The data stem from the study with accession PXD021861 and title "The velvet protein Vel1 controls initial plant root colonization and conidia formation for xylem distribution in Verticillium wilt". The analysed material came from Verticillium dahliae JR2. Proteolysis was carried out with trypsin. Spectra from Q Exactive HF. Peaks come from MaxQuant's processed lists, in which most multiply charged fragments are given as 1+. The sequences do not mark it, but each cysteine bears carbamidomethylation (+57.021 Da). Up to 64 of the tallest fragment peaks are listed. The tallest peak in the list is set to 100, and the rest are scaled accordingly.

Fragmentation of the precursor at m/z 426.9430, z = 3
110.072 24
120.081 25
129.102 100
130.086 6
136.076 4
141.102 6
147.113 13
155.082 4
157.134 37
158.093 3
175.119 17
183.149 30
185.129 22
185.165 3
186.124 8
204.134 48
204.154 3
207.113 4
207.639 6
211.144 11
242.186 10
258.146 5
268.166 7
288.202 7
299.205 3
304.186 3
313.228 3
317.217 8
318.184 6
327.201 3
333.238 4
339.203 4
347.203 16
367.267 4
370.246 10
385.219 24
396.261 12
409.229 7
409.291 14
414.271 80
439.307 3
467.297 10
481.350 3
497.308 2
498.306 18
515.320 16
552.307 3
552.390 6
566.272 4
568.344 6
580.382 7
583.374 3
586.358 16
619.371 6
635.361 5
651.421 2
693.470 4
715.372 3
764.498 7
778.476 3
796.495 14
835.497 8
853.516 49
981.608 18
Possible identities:
  IALKGPLATPIGK (99%)
Monoisotopic mass: 1277.8071 Da; Mass error: +0.0 ppm; Explained intensity: 71%; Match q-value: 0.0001; Stretches of unproven order: none
Peak identities: 129.102 y1-H2O | 130.086 y1-NH3 | 147.113 y1 | 155.082 GP internal | 157.134 a2 | 183.149 PL-CO internal | 185.129 b2 | 186.124 y2-H2O | 204.134 y2 | 207.639 y4 2+ | 211.144 PL internal | 242.186 LK internal | 268.166 GPL internal | 299.205 y3-H2O | 317.217 y3 | 339.203 GPLA internal | 370.246 ALKG internal | 396.261 y4-H2O | 414.271 y4 | 497.308 y5-H2O | 515.320 y5 | 552.390 a6 | 568.344 y6-H2O | 580.382 b6 | 583.374 y12 2+ | 586.358 y6 | 693.470 b7 | 764.498 b8 | 778.476 y8-H2O | 796.495 y8 | 835.497 y9-H2O | 853.516 y9 | 981.608 y10